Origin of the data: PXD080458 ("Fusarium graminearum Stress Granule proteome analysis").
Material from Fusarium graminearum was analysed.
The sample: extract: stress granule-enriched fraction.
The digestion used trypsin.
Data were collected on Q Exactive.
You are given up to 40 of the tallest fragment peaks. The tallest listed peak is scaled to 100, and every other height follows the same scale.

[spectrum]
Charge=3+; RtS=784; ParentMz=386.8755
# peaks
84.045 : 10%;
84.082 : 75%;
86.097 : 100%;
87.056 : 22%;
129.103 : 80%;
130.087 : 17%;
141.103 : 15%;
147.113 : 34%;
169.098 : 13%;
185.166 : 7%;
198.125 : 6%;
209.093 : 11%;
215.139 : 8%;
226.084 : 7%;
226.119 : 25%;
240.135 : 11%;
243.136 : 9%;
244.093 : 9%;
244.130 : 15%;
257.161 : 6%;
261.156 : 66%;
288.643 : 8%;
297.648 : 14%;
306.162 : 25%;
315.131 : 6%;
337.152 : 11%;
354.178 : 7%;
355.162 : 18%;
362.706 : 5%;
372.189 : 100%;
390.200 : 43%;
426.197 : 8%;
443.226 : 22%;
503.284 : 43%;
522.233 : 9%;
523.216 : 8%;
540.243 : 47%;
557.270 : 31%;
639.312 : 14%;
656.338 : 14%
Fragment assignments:
- y1, 147.113
- y2, 261.156
- y3, 390.200
- y4, 503.284
- b2, 257.161
- b3, 372.189
- b4, 443.226
- b5, 557.270
- b6, 656.338
- y1-H2O, 129.103
- y1-NH3, 130.087
- y2-NH3, 244.130
- b2-NH3, 240.135
- b3-H2O, 354.178
- b3-NH3, 355.162
- b4-NH3, 426.197
- b5-NH3, 540.243
- b6-NH3, 639.312
- IE-CO internal, 215.139
- IE internal, 243.136
- QD internal, 244.093
- QDA internal, 315.131
- imm(E-H2O), 84.045
- imm(K-NH3), 84.082
- imm(L/I), 86.097
- imm(N), 87.056
Possible peptides:
  KQDANVIENK 99%
Elemental formula: C48H83N15O18
Monoisotopic mass: 1157.6041 Da
Matched intensity: 83%
Protein: CRAL-TRIO domain-containing protein (FUG_LOCUS296808, A0A2H3H1N8)
Observed mass: 1157.605 Da